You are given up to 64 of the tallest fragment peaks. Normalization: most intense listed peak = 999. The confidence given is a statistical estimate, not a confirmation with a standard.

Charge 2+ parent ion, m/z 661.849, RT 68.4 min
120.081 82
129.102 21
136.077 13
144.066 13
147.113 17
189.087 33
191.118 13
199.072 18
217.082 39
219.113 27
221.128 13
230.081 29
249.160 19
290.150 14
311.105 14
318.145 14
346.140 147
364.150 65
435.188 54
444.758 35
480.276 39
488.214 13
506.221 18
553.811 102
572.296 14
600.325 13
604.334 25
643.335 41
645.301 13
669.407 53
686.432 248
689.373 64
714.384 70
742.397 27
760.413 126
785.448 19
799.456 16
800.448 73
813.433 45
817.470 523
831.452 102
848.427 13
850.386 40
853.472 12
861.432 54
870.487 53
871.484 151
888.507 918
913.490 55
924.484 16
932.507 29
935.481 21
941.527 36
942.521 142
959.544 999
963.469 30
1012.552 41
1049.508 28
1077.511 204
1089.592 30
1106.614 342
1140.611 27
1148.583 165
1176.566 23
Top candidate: DTFAAMGRLNVK
Reliability: confident
PTMs: none
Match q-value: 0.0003
Neutral mass: 1321.683 Da
Fragment matches: 147.11 (y1); 686.43 (y6); 817.47 (y7); 888.51 (y8); 444.76 (y8++); 959.54 (y9); 480.28 (y9++); 1106.61 (y10); 553.81 (y10++); 604.33 (y11++); 217.08 (b2); 364.15 (b3); 435.19 (b4); 506.22 (b5); 850.39 (b8); 963.47 (b9); 1077.51 (b10); 129.10 (y1-H2O); 669.41 (y6-NH3); 800.45 (y7-NH3); 871.48 (y8-NH3); 942.52 (y9-NH3); 1089.59 (y10-NH3); 199.07 (b2-H2O); 346.14 (b3-H2O); 488.21 (b5-H2O); 189.09 (a2); 935.48 (a9); 191.12 (internal-FA-CO); 219.11 (internal-FA); 290.15 (internal-FAA); 120.08 (immonium F)

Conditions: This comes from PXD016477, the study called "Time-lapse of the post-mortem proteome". The sample was obtained from Mus musculus. Dentaries cleaned, crushed, HCl-demineralised; pellet resuspended in ammonium bicarbonate/DTT/urea, trypsin digested; nano-LC C18 120 min gradient on Q Exactive, DDA top-10, label-free spectral counting. Experimental condition: strain: CBB6F1; material: mandible (dentary); genotype: wild type; treatment: post-mortem at 21 °C; time: 24 h post-mortem. Protease: trypsin. The mass spectrometer used for acquisition was Q Exactive.